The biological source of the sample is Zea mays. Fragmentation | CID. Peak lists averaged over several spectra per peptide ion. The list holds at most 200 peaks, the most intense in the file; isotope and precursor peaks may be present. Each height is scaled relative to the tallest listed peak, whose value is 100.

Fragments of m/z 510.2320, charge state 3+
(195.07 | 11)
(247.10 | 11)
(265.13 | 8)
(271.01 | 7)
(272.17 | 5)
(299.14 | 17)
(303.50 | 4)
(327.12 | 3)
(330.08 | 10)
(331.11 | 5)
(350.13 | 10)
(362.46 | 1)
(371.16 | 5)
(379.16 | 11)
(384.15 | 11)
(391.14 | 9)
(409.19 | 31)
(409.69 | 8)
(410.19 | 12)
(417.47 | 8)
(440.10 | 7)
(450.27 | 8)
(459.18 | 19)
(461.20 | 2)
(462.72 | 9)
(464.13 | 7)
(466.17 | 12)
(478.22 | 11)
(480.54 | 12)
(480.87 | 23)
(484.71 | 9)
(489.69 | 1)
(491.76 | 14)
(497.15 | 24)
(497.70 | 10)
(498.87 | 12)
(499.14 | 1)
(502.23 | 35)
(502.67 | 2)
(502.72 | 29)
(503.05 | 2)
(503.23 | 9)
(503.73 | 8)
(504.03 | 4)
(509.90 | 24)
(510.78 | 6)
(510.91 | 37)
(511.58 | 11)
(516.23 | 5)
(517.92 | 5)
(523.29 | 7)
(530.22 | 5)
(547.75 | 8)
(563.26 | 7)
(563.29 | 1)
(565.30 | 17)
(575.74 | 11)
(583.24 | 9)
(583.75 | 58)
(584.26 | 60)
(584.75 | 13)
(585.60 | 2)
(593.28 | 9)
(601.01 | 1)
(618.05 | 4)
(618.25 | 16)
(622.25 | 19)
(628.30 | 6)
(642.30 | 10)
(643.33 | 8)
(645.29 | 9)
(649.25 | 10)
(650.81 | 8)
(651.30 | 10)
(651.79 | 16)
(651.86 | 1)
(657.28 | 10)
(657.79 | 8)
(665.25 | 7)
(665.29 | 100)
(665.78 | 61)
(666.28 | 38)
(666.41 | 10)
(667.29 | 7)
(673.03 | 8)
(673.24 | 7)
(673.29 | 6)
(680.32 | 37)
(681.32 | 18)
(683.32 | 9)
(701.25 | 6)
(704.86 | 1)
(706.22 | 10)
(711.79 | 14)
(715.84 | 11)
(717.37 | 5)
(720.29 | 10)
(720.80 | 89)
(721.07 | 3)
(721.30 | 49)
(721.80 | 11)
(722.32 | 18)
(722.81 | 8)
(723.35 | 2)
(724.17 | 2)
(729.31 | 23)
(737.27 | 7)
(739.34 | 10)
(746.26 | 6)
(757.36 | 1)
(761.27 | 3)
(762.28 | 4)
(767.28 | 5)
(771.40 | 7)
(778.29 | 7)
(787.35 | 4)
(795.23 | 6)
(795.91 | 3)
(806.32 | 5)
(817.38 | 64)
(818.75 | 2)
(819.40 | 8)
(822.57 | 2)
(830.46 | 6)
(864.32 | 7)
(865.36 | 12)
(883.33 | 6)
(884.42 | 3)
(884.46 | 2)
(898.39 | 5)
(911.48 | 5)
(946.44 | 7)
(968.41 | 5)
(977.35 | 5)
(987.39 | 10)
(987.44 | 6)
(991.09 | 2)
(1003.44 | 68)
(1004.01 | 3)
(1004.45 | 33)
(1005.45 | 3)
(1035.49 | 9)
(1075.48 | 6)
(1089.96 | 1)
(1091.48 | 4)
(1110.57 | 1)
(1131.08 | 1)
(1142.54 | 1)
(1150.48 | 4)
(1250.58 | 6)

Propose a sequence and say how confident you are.
#1 AQYYGEHDDFKR (99%)

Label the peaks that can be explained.
450.27 y_3 | 565.30 y_4 | 680.32 y_5 | 817.38 y_6 | 409.19 y_6^2 | 946.44 y_7 | 1003.44 y_8 | 502.23 y_8^2 | 583.75 y_9^2 | 665.29 y_10^2 | 729.31 y_11^2 | 583.24 b_5 | 720.80 y_11-NH3^2 | 350.13 int. YGE | 384.15 int. YYG | 409.69 y_6^2+i | 502.72 y_8^2+i | 503.23 y_8^2+2i | 503.73 y_8^2+3i | 584.26 y_9^2+i | 584.75 y_9^2+2i | 665.78 y_10^2+i | 666.28 y_10^2+2i | 681.32 y_5+i | 721.30 y_11-NH3^2+i | 721.80 y_11-NH3^2+2i | 1004.45 y_8+i | 1005.45 y_8+2i